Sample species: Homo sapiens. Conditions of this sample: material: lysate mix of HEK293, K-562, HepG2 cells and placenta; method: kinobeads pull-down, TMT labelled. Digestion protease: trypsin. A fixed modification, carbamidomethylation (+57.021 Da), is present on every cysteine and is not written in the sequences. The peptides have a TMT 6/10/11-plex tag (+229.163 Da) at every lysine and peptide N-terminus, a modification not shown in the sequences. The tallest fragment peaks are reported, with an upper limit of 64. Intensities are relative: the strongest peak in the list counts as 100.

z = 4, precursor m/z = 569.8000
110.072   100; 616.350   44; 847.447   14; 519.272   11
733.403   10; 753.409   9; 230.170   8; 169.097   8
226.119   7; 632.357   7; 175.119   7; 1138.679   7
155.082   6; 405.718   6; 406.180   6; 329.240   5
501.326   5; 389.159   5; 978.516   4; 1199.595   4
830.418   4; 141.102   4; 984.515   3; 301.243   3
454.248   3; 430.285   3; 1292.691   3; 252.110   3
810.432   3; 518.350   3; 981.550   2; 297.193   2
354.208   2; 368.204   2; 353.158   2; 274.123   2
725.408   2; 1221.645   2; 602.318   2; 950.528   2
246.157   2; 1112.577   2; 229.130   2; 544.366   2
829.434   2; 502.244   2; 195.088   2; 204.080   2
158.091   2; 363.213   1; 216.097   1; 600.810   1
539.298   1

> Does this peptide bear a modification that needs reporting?
No, none.

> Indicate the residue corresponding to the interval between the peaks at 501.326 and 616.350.
The gap amounts to 115.024; the matching residue is aspartate (D) at residue mass 115.027.

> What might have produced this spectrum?
VTADHGPAVSGAHNTIICAR (confidence 0.99)

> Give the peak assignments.
y1+ (175.119); y2+ (246.157); y3+ (406.180); y4+ (519.272); y5+ (632.357); y6+ (733.403); y7+ (847.447); y8+ (984.515); y10+ (1112.577); y11+ (1199.595); b1+ (329.240); b2+ (430.285); b3+ (501.326); b4+ (616.350); b5+ (753.409); b6+ (810.432); b6++ (405.718); b7++ (454.248); b8+ (978.516); b9++ (539.298); b11+ (1221.645); b12+ (1292.691); y1-NH3+ (158.091); y2-NH3+ (229.130); y3-NH3+ (389.159); y4-NH3+ (502.244); y7-H2O+ (829.434); y7-NH3+ (830.418); b5-H2O++ (368.204); b11-H2O++ (602.318); a1+ (301.243); a8+ (950.528); int PA-CO (141.102); int GP (155.082); int PA (169.097); int HG (195.088); int NT (216.097); int GPA (226.119); int HN (252.110); int IC (274.123); int HNT (353.158); immonium H (110.072); intact tag (230.170)

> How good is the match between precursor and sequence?
The calculated m/z comes out at 569.7996, for an error of +0.6 ppm.

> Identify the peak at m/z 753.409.
The signal at m/z 753.409 corresponds to b5+, namely the first 5 residues (VTADH), charge 1+.